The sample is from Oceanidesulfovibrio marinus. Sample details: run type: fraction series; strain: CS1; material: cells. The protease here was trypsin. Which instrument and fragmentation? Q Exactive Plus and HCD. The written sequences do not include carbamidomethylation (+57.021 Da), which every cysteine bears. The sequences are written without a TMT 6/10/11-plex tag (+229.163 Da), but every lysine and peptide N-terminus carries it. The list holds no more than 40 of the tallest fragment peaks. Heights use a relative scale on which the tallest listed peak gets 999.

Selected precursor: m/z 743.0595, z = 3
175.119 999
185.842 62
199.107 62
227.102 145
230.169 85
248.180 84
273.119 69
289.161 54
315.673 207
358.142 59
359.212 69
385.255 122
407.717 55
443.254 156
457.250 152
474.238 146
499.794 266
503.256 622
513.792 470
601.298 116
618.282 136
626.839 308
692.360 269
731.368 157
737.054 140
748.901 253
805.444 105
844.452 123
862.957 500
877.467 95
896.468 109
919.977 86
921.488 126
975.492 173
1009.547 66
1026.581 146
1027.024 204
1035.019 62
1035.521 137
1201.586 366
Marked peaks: 175.119 is y1 | 199.107 is internal PE-CO | 227.102 is internal PE | 230.169 is whole tag | 273.119 is y2-NH3 | 315.673 is b3^2 | 358.142 is internal PEM | 359.212 is b1 | 407.717 is b5^2 | 457.250 is b6^2 | 474.238 is b2 | 503.256 is y4 | 513.792 is b7^2 | 601.298 is y10^2 | 618.282 is y5 | 626.839 is b9^2 | 692.360 is b10^2 | 731.368 is y6 | 737.054 is precursor-H2O^3 | 748.901 is b11^2 | 805.444 is b12^2 | 844.452 is y7 | 862.957 is b13^2 | 877.467 is y15^2 | 896.468 is b6-NH3 | 919.977 is b14^2 | 975.492 is y8 | 1009.547 is b7-NH3 | 1026.581 is b7 | 1027.024 is b16^2 | 1201.586 is y10
Candidate: EDRPSVIPEMLLDNVDR
Confidence: secure
Modifications: only the fixed ones
Molecular formula: C92[13C]4H160N25[15N]O32S
Error: +2.2 ppm
Share of listed intensity explained: 86%
Backbone bonds with an ion: 13 of 16
Neutral mass: 2226.157 Da
Order not shown by the fragments: P4-S5, P8-E9, V15-D16